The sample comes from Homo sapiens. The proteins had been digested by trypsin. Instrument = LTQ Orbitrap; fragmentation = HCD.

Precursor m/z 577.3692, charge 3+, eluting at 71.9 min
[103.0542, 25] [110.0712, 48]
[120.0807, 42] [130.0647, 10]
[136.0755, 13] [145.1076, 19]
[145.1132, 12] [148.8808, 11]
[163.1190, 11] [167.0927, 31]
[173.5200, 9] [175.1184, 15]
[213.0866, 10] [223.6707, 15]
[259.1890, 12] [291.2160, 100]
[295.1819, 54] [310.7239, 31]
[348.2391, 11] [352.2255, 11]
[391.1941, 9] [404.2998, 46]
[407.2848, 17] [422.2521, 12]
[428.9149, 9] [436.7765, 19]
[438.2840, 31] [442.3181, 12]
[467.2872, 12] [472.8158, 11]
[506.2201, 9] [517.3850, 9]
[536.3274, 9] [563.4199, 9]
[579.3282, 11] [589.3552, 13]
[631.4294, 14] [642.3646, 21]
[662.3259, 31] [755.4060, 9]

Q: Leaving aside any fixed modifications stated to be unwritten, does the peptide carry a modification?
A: Yes, the peptide bears an iTRAQ 4-plex tag on the N-terminus, an iTRAQ 4-plex tag on K2 and an iTRAQ 4-plex tag on K12.

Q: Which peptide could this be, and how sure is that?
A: (itraq4)-GK(itraq4)DLIGVQNLLK(itraq4)
Match probability: 0.99

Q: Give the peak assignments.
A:
ion	m/z
y1	291.2160
y2	404.2998
y3	517.3850
y4	631.4294
b3	589.3552
b3++	295.1819
b6++	436.7765

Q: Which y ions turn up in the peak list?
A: y1, y2, y3 and y4.

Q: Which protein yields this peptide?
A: Spectrin alpha chain, non-erythrocytic 1 (SPTAN1, Q13813), residues 813 to 824.